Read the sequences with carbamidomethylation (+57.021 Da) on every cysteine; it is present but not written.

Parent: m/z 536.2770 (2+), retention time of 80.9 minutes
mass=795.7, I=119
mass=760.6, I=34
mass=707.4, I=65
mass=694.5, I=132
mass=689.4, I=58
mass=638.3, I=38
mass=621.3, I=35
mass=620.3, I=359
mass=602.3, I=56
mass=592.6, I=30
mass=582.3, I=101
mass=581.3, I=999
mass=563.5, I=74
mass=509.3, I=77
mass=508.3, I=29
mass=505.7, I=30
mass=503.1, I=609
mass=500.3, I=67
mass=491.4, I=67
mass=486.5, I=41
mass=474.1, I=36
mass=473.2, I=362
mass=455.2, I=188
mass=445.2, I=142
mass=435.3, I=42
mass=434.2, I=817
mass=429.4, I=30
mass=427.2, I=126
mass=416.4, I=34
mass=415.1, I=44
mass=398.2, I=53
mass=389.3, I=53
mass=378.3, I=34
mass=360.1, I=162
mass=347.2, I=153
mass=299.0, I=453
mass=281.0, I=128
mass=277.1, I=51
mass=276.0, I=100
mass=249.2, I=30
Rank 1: EFTLFSATR [high]
Mods: none; Precursor mass error: -0.2 ppm; Share of listed intensity explained: 60%; Bonds covered: 6 of 8; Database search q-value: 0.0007; Source protein: Olfactomedin-like protein 3 (OLFML3, Q25C36); Organism: Gallus gallus; Stretches of unproven order: E1-F2, T8-R9
Matched peaks: 249.2 is a2 | 276.0 is y2 | 347.2 is y3 | 360.1 is b3-H2O | 378.3 is b3 | 434.2 is y4 | 435.3 is y4 13C | 473.2 is b4-H2O | 474.1 is b4-H2O 13C | 491.4 is b4 | 581.3 is y5 | 582.3 is y5 13C | 620.3 is b5-H2O | 621.3 is b5-H2O 13C | 638.3 is b5 | 694.5 is y6 | 707.4 is b6-H2O | 795.7 is y7

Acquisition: Sample from Gallus gallus. Experimental condition: strain: Lohmann Tradition laying hens; material: egg vitelline membrane; time: 28 days storage; treatment: storage at 20 °C. Protease: trypsin. Measured on LTQ Orbitrap Velos. MS2 resolution: low (0.5 m/z tolerance).